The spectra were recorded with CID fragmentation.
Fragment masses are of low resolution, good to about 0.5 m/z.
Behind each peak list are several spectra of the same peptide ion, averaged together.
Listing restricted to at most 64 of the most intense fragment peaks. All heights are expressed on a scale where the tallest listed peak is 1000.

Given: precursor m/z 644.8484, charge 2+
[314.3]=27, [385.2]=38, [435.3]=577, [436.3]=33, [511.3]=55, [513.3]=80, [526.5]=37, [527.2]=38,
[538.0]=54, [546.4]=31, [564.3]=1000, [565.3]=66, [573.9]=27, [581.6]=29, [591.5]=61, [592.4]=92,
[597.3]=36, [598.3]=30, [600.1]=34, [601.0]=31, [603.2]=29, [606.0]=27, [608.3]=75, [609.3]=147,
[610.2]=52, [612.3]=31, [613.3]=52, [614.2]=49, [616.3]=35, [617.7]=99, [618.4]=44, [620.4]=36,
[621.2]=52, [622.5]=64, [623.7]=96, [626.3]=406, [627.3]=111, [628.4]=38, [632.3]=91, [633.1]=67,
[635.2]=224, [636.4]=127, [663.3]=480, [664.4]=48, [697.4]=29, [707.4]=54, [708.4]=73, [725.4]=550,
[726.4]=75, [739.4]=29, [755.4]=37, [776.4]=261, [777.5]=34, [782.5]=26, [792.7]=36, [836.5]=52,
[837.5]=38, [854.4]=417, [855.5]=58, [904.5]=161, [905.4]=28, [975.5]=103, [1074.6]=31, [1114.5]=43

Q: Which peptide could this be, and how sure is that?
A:
- VDVAQLVEPYR (very strong, 99%)

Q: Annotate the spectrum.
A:
y4+ 564.3
y3+ 435.3
b7+ 725.4
y5+ 663.3
b8+ 854.4
b6+ 626.3
y6+ 776.4
y7+ 904.5
b6-NH3+ 609.3
b6+ isotope 627.3
y8+ 975.5
b5+ 513.3
b6-H2O+ 608.3
b7+ isotope 726.4
b7-NH3+ 708.4
y4+ isotope 565.3
b8+ isotope 855.5
b7-H2O+ 707.4
b6-NH3+ isotope 610.2
b8-H2O+ 836.5
y5+ isotope 664.4
b10+ 1114.5
b4+ 385.2
y6+ isotope 777.5
y3+ isotope 436.3
y9+ 1074.6
a7+ 697.4
y7+ isotope 905.4
b3+ 314.3